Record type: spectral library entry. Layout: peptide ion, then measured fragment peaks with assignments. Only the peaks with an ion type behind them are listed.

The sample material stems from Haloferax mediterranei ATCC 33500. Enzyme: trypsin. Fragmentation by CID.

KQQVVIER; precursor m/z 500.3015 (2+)
84.080 100 "immonium K-NH3"
239.147 22 "b2-H2O"
304.167 29 "y2"
417.245 29 "y3"
491.286 25 "precursor-H2O++"
491.784 48 "precursor-NH3++"
615.384 32 "y5"
743.428 54 "y6"
871.495 68 "y7"
Match probability: 99%